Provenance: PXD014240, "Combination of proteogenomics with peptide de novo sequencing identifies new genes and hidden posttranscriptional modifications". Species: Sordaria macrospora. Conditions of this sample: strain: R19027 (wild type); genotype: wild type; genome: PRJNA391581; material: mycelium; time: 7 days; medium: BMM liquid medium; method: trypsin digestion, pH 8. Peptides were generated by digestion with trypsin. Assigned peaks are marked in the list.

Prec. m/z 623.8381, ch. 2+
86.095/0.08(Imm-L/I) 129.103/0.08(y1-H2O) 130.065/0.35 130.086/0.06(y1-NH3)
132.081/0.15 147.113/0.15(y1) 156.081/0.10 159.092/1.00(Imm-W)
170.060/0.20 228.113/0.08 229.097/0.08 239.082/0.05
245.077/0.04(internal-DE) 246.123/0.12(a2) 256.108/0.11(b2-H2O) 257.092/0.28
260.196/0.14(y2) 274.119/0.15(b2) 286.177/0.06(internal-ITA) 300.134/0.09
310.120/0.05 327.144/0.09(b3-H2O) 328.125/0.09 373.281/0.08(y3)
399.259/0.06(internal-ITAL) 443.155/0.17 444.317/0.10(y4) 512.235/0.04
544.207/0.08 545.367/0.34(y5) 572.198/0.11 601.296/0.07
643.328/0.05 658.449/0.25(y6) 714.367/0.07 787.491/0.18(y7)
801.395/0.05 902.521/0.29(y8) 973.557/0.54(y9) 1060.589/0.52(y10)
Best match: WSADEITALLK
Assignment confidence: near certain, 99%
Runners-up: none found
Mods: none
Chemical formula: C57H91N13O18
Calculated mass: 1245.6605 Da
Mass error: +0.9 ppm
Protein match: Proteasome subunit alpha type (SMACR_06967, A0A8S8ZLQ7)
Protein positions: 228-238
Protein's organism: Sordaria macrospora
Measured neutral mass: 1245.662 Da
Residues whose order the peaks leave open: none